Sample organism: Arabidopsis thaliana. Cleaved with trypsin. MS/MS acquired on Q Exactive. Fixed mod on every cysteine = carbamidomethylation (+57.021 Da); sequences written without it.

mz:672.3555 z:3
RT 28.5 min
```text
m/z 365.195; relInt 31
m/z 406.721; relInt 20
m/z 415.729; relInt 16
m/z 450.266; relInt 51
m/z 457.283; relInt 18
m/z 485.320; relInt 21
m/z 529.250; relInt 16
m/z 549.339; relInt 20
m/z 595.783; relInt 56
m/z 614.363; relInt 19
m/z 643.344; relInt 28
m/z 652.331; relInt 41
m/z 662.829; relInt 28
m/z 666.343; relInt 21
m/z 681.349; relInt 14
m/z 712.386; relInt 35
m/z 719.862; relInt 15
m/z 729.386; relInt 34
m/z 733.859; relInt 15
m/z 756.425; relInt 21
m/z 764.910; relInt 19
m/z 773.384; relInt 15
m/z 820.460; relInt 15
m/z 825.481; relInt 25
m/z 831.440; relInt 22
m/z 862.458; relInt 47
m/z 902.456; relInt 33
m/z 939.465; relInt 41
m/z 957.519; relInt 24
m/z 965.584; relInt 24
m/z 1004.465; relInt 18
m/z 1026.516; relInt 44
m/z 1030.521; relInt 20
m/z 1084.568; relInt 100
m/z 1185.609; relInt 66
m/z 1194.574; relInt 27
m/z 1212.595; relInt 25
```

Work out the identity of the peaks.
450.266 → y4
549.339 → y5 +V
825.481 → y7 +LY
1084.568 → y10 +GSD
1185.609 → y11 +T
485.320 → b4
614.363 → b5 +E
729.386 → b6 +D
365.195 → b6^2
415.729 → b7^2 +T
595.783 → b11^2
652.331 → b12^2 +L
733.859 → b13^2 +Y
406.721 → b7-H2O^2
666.343 → p-H2O^3

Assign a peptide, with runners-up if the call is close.
- RLSKEDTTGSDLYVGFVK (prob. 0.99)

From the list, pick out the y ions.
y4, y5, y7, y10 and y11.

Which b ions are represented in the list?
b4, b5, b6, b7, b11, b12 and b13.

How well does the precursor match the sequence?
The calculated value is m/z 672.3530, and the resulting error is +3.7 ppm.